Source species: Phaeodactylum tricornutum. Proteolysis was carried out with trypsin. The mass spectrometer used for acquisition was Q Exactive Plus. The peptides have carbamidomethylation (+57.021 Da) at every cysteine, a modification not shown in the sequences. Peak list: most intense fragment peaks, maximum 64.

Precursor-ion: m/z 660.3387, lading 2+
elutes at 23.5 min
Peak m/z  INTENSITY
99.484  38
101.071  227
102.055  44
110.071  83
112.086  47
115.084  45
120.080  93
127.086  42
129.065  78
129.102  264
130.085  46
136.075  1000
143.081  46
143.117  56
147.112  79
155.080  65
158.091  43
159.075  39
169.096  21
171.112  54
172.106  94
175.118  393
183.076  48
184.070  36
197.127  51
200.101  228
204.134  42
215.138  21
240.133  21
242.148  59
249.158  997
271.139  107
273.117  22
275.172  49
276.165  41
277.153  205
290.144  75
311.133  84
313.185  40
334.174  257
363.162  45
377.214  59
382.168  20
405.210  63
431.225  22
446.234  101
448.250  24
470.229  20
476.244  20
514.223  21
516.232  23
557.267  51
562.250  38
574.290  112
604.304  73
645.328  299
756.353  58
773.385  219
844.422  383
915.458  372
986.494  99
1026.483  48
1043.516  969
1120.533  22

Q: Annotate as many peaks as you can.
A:
175.118: y(1)
290.144: y(2)
446.234: y(4)
574.290: y(5)
645.328: y(6)
773.385: y(7)
844.422: y(8)
915.458: y(9)
986.494: y(10)
1043.516: y(11)
277.153: b(2)
334.174: b(3)
405.210: b(4)
476.244: b(5)
158.091: y(1)-NH3
273.117: y(2)-NH3
557.267: y(5)-NH3
756.353: y(7)-NH3
1026.483: y(11)-NH3
249.158: a(2)
377.214: a(4)
448.250: a(5)
129.065: int(GA)
143.081: int(AA)
143.117: int(IG-CO)
171.112: int(IG)
172.106: int(AQ-CO)
200.101: int(AQ)
242.148: int(IGA)
271.139: int(AAQ)
313.185: int(IGAA)
101.071: Q immonium
112.086: R-NH3 immonium
136.075: Y immonium

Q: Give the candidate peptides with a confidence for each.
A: YIGAAAQAQGVDR
Confidence in the match: 99%

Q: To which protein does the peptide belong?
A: Carnitine o-acetyltransferase (CAT2, B7G5X2), residues 568 to 580.

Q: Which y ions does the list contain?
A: y1, y2, y4, y5, y6, y7, y8, y9, y10 and y11.

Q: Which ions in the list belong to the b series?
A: b2, b3, b4 and b5.